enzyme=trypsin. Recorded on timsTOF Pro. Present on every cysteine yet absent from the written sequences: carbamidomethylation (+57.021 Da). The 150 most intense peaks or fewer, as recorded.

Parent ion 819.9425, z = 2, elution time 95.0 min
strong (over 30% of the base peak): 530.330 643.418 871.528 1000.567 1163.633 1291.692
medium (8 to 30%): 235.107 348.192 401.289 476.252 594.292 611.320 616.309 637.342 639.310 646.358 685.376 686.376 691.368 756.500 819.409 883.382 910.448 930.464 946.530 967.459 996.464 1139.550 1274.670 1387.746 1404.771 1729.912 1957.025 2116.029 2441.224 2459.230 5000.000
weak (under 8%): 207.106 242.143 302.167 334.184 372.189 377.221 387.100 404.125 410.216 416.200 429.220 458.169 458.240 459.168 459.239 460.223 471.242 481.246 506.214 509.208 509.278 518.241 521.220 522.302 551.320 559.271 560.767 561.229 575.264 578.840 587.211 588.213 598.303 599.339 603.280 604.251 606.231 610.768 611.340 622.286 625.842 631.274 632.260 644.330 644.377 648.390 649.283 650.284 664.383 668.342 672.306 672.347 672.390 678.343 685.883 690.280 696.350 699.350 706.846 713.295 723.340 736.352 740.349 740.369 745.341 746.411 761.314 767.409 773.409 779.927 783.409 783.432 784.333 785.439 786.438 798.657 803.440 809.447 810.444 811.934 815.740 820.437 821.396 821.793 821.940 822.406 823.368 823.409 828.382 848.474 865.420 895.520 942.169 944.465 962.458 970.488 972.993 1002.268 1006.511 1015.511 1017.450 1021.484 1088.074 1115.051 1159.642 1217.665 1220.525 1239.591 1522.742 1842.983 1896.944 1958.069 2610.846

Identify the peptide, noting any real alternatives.
SFLQYEDILELIR
How sure: high, 99%
Runners-up: nothing close

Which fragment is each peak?
401.289: y3
530.330: y4
643.418: y5
756.500: y6
871.528: y7
1000.567: y8
1163.633: y9
1291.692: y10
646.358: y10²⁺
1404.771: y11
235.107: b2
348.192: b3
476.252: b4
639.310: b5
883.382: b7
996.464: b8
1274.670: y10-NH3
637.342: y10-H2O²⁺
1387.746: y11-NH3
767.409: y12-H2O²⁺
458.240: b4-H2O
622.286: b5-NH3
611.320: a5
471.242: internal EDIL